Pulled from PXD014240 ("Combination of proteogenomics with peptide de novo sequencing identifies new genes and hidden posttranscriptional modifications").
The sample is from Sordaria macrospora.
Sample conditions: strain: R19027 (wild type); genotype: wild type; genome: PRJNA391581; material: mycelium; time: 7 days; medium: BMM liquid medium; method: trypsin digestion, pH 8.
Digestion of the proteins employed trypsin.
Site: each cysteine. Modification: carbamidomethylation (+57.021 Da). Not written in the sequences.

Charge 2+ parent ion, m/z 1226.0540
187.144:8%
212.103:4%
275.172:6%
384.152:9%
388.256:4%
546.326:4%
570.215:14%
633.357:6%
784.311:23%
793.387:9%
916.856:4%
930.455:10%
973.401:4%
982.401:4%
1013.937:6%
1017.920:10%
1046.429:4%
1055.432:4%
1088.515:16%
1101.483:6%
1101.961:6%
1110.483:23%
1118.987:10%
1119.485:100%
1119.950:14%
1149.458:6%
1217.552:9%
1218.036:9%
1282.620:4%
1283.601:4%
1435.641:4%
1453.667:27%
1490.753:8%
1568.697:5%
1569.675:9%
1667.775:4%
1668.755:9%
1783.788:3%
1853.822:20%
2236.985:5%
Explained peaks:
y3 +AGK 275.17
y4 +I 388.26
y6 +GT 546.33
y7 +S 633.36
y8 +C 793.39
y9 +H 930.46
y11 +GT 1088.52
y15 1453.67
y16 +D 1568.70
y17 +V 1667.78
y19 +AD 1853.82
y23 2236.99
y23++ 1118.99
y15-H2O 1435.64
y23-NH3++ 1110.48
b20-NH3++ 973.40
a2 187.14
p-NH3++ 1217.55
int. PN 212.10
int. PNGD 384.15
int. PNGDAD 570.22
Candidate: TIPNGDADVDGNGHGTHCSGTIAGK (0.99)
Mods: only the fixed ones | Chemical formula: C98H155N33O39S | Explained intensity: 46% | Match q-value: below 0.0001 | From protein: Uncharacterized protein (SMACR_01351, A0A8S8ZR45) | Position in protein: 209-233 | Measured neutral mass: 2450.093 Da